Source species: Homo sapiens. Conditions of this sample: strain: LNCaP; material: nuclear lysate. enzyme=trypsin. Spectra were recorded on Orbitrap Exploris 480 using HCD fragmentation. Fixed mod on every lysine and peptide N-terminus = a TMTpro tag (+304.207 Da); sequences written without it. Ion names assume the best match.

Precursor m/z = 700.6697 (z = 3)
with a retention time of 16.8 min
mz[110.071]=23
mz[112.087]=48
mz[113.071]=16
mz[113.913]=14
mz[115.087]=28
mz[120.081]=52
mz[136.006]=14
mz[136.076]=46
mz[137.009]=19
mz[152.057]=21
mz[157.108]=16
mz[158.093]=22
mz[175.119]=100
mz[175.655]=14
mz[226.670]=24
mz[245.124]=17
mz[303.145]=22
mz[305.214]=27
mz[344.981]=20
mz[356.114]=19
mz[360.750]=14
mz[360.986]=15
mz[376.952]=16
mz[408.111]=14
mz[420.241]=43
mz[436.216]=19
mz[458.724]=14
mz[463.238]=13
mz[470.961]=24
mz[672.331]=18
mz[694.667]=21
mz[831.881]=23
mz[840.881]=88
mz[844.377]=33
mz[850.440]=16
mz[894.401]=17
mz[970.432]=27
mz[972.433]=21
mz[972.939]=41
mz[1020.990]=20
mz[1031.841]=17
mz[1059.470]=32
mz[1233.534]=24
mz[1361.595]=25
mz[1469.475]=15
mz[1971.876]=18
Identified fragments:
| m/z | ion |
|---|---|
| 175.119 | y1 |
| 840.881 | y16++ |
| 120.081 | immonium F |
| 112.087 | immonium R-NH3 |
| 136.076 | immonium Y |
| 420.241 | b1 |
| 844.377 | y8 |
| 1059.470 | y11 |
| 305.214 | whole tag |
| 1361.595 | y14 |
| 1233.534 | y13 |
| 831.881 | y16-H2O++ |
| 158.093 | y1-NH3 |
| 694.667 | prec-H2O+++ |
| 436.216 | y4 |
| 672.331 | b10++ |
| 245.124 | y2-NH3 |
| 850.440 | b4-NH3 |
| 157.108 | y1-H2O |
Peptide candidates:
#1 DYRQSSGASSSSFSSSR | 0.99
Monoisotopic mass: 2098.9840 Da | Error: +1.5 ppm | Intensity explained: 56% | Protein match: ATP-dependent RNA helicase DDX3X (DDX3X, O00571) | Location: 601-617 | Taxon: Homo sapiens | Order not shown by the fragments: Y2-R3, G7-S9, S11-F13